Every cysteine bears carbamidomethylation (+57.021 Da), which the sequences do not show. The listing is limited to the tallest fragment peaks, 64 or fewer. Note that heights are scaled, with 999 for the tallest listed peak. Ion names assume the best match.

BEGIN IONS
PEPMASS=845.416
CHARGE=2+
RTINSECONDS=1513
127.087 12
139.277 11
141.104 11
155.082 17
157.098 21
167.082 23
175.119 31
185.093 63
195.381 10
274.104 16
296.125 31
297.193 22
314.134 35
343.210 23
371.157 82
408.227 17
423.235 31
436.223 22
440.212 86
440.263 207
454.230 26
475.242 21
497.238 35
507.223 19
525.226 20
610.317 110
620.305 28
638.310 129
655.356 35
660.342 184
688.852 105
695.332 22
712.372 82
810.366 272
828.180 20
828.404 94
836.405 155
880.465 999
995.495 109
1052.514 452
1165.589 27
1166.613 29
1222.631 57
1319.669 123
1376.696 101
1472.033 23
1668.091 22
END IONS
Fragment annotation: 175.119 (y1); 343.210 (y3); 440.263 (y4); 655.356 (y7); 712.372 (y8); 880.465 (y10); 995.495 (y11); 1052.514 (y12); 1165.589 (y13); 1222.631 (y14); 1319.669 (y15); 660.342 (y15++); 1376.696 (y16); 688.852 (y16++); 185.093 (b2); 314.134 (b3); 371.157 (b4); 525.226 (b6); 638.310 (b7); 695.332 (b8); 810.366 (b9); 423.235 (y4-NH3); 167.082 (b2-H2O); 296.125 (b3-H2O); 507.223 (b6-H2O); 620.305 (b7-H2O); 157.098 (a2); 497.238 (a6); 610.317 (a7); 836.405 (precursor-H2O++); 127.087 (int GP-CO); 155.082 (int GP); 274.104 (int SEG); 440.212 (int PGLGD)
Best match: PSEGPGLGDPAGGGTPPAR (confidence 0.99)
Formula: C71H112N22O26; Calculated monoisotopic mass: 1688.8118 Da; Intensity explained: 92%; Cleavages seen: 13 of 18; Species: Homo sapiens; Precursor neutral mass: 1688.817 Da; Residues whose order the peaks leave open: P1-S2, P10-A11, G13-T15, P17-A18

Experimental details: Source species: Homo sapiens. The spectra were recorded with HCD fragmentation.